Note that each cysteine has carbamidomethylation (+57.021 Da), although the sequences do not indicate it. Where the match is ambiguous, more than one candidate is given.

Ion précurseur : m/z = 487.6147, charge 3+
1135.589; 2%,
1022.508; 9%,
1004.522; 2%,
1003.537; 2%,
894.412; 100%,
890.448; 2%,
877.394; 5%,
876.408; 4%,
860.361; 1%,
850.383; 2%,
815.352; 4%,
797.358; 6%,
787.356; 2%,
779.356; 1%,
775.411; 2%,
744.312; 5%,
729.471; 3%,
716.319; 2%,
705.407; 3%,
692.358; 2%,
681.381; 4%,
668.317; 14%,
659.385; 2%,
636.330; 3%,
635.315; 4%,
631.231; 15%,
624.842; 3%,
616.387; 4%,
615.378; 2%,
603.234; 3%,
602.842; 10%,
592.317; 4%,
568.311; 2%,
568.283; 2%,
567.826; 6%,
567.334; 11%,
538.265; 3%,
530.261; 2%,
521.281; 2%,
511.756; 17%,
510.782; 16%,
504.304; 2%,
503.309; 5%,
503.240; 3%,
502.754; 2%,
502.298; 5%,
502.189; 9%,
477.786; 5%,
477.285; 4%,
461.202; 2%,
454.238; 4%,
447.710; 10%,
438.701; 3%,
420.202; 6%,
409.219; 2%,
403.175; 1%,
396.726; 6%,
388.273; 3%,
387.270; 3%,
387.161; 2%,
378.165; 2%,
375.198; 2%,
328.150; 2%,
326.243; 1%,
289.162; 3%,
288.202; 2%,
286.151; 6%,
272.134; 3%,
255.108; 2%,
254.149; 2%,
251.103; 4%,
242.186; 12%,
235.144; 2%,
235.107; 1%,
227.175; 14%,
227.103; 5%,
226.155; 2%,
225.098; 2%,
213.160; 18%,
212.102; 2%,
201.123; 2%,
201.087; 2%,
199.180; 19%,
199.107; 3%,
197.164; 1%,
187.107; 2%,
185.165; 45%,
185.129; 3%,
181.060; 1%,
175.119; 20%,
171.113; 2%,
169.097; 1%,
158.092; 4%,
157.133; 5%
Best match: VLLLKPETFMNR - 99%
Elemental formula: C67H113N17O17S
Mass error: +0.1 ppm
Cleavages seen: 10 of 11
Protein: Peptidyl-tRNA hydrolase (pth, Q5LV91)
Protein positions: 56-67
Organism: Ruegeria pomeroyi
Neutral mass: 1459.822 Da
Order not shown by the fragments: T8-F9
Explained peaks:
175.12: y1
289.16: y2
420.20: y3
668.32: y5
797.36: y6
894.41: y7
447.71: y7++
1022.51: y8
511.76: y8++
1135.59: y9
624.84: y10++
681.38: y11++
213.16: b2
326.24: b3
158.09: y1-NH3
272.13: y2-NH3
403.18: y3-NH3
779.36: y6-H2O
876.41: y7-H2O
877.39: y7-NH3
438.70: y7-H2O++
502.75: y8-H2O++
503.24: y8-NH3++
185.17: a2
199.11: internal PE-CO
199.18: internal LL-CO
226.16: internal KP
227.10: internal PE
227.18: internal LL
242.19: internal LK
328.15: internal PET
378.17: internal ETF

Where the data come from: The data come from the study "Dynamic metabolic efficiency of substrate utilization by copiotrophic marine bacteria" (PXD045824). The study covers Alteromonas macleodii and Ruegeria pomeroyi DSS-3. Recorded for this sample: strain: DSS-3; material: cells; medium: acetate. The proteins had been digested by trypsin. Acquisition instrument: Orbitrap Fusion.